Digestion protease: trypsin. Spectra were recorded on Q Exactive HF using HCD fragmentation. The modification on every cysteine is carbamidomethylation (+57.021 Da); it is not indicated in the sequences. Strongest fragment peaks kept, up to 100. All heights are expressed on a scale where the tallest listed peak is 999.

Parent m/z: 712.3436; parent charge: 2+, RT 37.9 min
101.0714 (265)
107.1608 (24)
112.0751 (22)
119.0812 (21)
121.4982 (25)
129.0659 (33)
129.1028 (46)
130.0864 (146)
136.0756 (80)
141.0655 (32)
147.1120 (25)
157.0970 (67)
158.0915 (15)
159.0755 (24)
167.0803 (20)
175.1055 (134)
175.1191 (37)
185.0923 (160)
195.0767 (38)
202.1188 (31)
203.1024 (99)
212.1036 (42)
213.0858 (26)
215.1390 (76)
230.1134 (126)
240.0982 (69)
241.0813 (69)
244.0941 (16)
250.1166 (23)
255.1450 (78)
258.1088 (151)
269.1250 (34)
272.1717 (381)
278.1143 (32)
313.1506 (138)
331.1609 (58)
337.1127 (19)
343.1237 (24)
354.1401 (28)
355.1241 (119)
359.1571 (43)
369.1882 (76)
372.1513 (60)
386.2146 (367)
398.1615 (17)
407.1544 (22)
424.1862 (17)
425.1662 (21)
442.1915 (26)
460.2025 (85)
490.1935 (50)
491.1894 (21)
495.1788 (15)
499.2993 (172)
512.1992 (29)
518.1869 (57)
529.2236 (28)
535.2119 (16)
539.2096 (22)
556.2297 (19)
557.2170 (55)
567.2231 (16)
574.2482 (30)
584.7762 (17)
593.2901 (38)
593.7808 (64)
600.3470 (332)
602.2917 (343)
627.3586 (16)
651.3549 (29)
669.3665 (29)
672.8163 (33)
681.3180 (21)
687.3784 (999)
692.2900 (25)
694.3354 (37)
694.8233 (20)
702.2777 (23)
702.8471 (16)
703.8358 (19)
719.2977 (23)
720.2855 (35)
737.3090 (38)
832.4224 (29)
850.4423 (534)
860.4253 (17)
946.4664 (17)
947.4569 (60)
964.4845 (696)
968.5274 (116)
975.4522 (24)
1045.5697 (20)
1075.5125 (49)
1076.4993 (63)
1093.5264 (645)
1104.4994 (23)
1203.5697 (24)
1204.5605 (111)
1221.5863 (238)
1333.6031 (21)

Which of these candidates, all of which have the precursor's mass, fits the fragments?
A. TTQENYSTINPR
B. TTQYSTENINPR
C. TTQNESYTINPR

Candidate A, TTQENYSTINPR. Matched b and y fragment ions: 15 for A, 8 for B and 11 for C.

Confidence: 0.99
Peak identities: 101.0714 is imm(Q), 136.0756 is imm(Y), 158.0915 is y1-NH3, 175.1055 is a2, 175.1191 is y1, 185.0923 is b2-H2O, 202.1188 is int. TQ-CO, 203.1024 is b2, 212.1036 is int. NP, 215.1390 is int. TI, 230.1134 is int. TQ, 240.0982 is int. QE-H2O, 244.0941 is int. EN, 250.1166 is int. NY-CO, 255.1450 is y2-NH3, 258.1088 is int. QE, 272.1717 is y2, 278.1143 is int. NY, 313.1506 is b3-H2O, 331.1609 is b3, 354.1401 is int. QEN-H2O, 359.1571 is int. TQE, 369.1882 is y3-NH3, 372.1513 is int. QEN, 386.2146 is y3, 407.1544 is int. ENY, 442.1915 is b4-H2O, 460.2025 is b4, 499.2993 is y4, 535.2119 is int. QENY, 557.2170 is b5-NH3, 574.2482 is b5, 600.3470 is y5, 602.2917 is y10-H2O++, 669.3665 is y6-H2O, 687.3784 is y6, 703.8358 is prec-NH3++, 719.2977 is b6-H2O, 720.2855 is b6-NH3, 737.3090 is b6, 850.4423 is y7, 946.4664 is y8-H2O, 947.4569 is y8-NH3, 964.4845 is y8, 1075.5125 is y9-H2O, 1076.4993 is y9-NH3, 1093.5264 is y9, 1203.5697 is y10-H2O, 1204.5605 is y10-NH3, 1221.5863 is y10